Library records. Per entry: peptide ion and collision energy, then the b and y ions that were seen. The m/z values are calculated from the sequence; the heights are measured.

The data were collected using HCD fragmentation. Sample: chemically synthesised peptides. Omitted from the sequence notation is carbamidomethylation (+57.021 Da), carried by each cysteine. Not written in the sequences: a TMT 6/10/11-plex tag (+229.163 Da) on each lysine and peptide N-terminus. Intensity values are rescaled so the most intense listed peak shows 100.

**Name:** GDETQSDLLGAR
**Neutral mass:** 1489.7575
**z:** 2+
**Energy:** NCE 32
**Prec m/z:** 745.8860
      Mass  intensity      label
   175.119         33         y1
   402.219         42         b2
   529.346        100         y5
   531.261         17         b3
   632.309          8         b4
   760.367          8         b5
   960.511         17         y9
   962.426         92         b7
  1075.510         25         b8
  1089.553         25        y10
  1188.595         17         b9
  1316.653          8        b11
$$$$

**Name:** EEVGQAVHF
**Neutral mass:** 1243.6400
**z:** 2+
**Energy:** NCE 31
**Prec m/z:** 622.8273
      Mass  intensity      label
   303.145         62         y2
   359.213          3         b1
   402.214          4         y3
   473.251          2         y4
   488.255          7         b2
   540.288         21       b8++
   587.324         11         b3
   644.345          8         b4
   757.399          2         y7
   772.404         33         b5
   843.441         87         b6
   942.509        100         b7
$$$$

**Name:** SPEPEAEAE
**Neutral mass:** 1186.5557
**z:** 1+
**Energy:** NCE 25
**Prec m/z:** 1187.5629
      Mass  intensity      label
   317.202         32         b1
   414.255          1         b2
   543.298        100         b3
   640.350          2         b4
   645.273         36         y6
   769.393         39         b5
   840.430         28         b6
   871.368         78         y8
   969.473         52         b7
  1040.510         41         b8
$$$$

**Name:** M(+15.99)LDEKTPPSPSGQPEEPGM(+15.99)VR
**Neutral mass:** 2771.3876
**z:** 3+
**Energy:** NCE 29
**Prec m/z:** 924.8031
      Mass  intensity      label
   175.119         31         y1
   274.187         11         y2
   377.206         16         b1
   465.721         11       y8++
   490.290          4         b2
   546.312         24       b5++
   558.261          9      y10++
   575.297         82         y5
   596.836         98       b6++
   605.317         38         b3
   645.362         11       b7++
   650.304         13      y12++
   693.889          2       b8++
   704.340         24         y6
   734.359         11         b4
   737.405         56       b9++
   742.346          4      y14++
   790.872        100      y15++
   829.447         16      b11++
   833.382          4         y7
   857.958          7      b12++
   921.987         53      b13++
   930.435         84         y8
   970.514          4      b14++
  1020.025         13      y17++
  1035.035         13      b15++
  1058.494          9         y9
  1084.546         31      y18++
  1091.617         13         b5
  1099.556         31      b16++
  1115.515         16        y10
  1142.060          4      y19++
  1192.665         44         b6
  1198.602          7      y20++
  1202.547          9        y11
  1299.600         58        y12
  1386.632         11        y13
  1473.802          9         b9
  1483.685         22        y14
  1580.737         53        y15
  1681.785          4        y16
  1842.967          4        b13
$$$$

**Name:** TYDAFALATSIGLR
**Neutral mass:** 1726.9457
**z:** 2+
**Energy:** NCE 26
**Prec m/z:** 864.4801
      Mass  intensity      label
   175.119         20         y1
   288.203          2         y2
   331.218         29         b1
   345.224          5         y3
   458.309          3         y4
   494.281         12         b2
   545.341          7         y5
   609.308        100         b3
   646.388          5         y6
   680.345         13         b4
   717.425         12         y7
   827.414         14         b5
   830.509          8         y8
   898.451         14         b6
   901.547         12         y9
  1011.535         10         b7
  1048.615          8        y10
  1082.572          6         b8
  1119.652         41        y11
  1183.620          2         b9
  1234.679          4        y12
  1397.742          6        y13
$$$$

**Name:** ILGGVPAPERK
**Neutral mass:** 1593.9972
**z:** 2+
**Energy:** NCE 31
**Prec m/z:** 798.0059
      Mass  intensity      label
   343.254         68         b1
   376.276         40         y1
   456.338         34         b2
   463.785         10       y6++
   513.360         14         b3
   532.377         19         y2
   570.381         30         b4
   610.372         14      b10++
   626.882          9      y10++
   669.450         69         b5
   758.472         15         y4
   829.509          6         y5
   837.540         11         b7
   926.562        100         y6
  1063.635         11         b9
  1082.652         14         y8
  1139.673         58         y9
  1219.736         10        b10
  1252.757         71        y10
$$$$

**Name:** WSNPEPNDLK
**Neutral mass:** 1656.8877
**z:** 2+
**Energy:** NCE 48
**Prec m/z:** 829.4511
      Mass  intensity      label
   376.276         92         y1
   416.250        100         b1
   489.360         79         y2
   503.282         58         b2
   604.387         14         y3
   617.324         53         b3
   714.377          8         b4
   718.430          7         y4
   815.482         27         y5
   843.420          6         b5
  1041.578          3         y7
  1169.542          1         b8
$$$$

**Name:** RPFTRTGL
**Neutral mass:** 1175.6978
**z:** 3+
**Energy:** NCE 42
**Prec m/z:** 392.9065
      Mass  intensity      label
   132.102         78         y1
   189.123         38         y2
   193.639         54       b1++
   290.171         28         y3
   315.700         11       b3++
   366.224         34       b4++
   386.271         16         b1
   446.272         29         y4
   547.320        100         y5
   694.388         54         y6
   731.440         19         b4
   791.441         72         y7
$$$$

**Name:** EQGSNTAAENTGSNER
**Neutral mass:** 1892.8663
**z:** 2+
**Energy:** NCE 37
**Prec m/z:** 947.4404
      Mass  intensity      label
   175.119         85         y1
   304.162         12         y2
   359.213        100         b1
   487.271         58         b2
   505.237         12         y4
   544.293         28         b3
   562.258         17         y5
   631.325         26         b4
   663.306         20         y6
   745.368         42         b5
   777.349         60         y7
   846.415         41         b6
   906.391         20         y8
   917.453         70         b7
   977.428         43         y9
   988.490         46         b8
  1048.465         37        y10
  1117.532         46         b9
  1149.513         29        y11
  1231.575         28        b10
  1263.556         24        y12
  1350.588         16        y13
  1407.609         48        y14
  1535.668         32        y15
$$$$

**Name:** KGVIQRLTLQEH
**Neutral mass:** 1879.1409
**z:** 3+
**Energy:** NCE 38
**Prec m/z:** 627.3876
      Mass  intensity      label
   156.077        100         y1
   285.119          6         y2
   294.218          4       b1++
   322.728          4       b2++
   372.263          9       b3++
   413.178          1         y3
   428.805          4       b4++
   492.834          6       b5++
   570.885          5       b6++
   587.428          5         b1
   677.950          5       b8++
   734.492          6       b9++
   743.518          8         b3
   798.522         10      b10++
   856.602          2         b4
   863.043         12      b11++
   984.661          1         b5
$$$$

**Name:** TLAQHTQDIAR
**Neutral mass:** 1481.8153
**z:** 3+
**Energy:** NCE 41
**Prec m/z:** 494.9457
      Mass  intensity      label
   175.119         54         y1
   246.156         12         y2
   331.218         37         b1
   359.240         57         y3
   390.732          6       b5++
   420.720          3       y7++
   441.256          6       b6++
   444.302         73         b2
   474.267         22         y4
   505.285          1       b7++
   515.339        100         b3
   562.799          7       b8++
   602.326         26         y5
   643.398         77         b4
   703.373         50         y6
   780.457          2         b5
   840.432         13         y7
   968.491          2         y8
  1039.528          2         y9
$$$$

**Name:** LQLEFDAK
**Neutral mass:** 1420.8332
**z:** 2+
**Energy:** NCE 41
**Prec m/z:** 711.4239
      Mass  intensity      label
   343.254         71         b1
   376.276         33         y1
   447.313        100         y2
   471.313         89         b2
   562.340         20         y3
   584.397         27         b3
   709.408         23         y4
   713.440         41         b4
   838.451         17         y5
   860.508          7         b5
   951.535         12         y6
   975.535         34         b6
  1046.572          5         b7
  1079.593          7         y7
$$$$

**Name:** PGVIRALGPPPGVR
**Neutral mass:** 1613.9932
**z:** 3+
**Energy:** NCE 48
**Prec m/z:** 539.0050
      Mass  intensity      label
   175.119         80         y1
   263.161          8       y5++
   274.187          4         y2
   311.687          2       y6++
   331.209          4         y3
   376.753         21       b5++
   384.244         29         b2
   412.271          7       b6++
   428.262         23         y4
   468.813          6       b7++
   483.313         71         b3
   497.324        100       b8++
   510.309          2      y10++
   525.314         33         y5
   545.850         10       b9++
   566.851          3      y11++
   594.377         15      b10++
   596.397         15         b4
   622.367         22         y6
   642.903          2      b11++
   644.896          3      y13++
   671.414          4      b12++
   679.389         30         y7
   752.498          3         b5
   792.473         12         y8
   863.510         12         y9
$$$$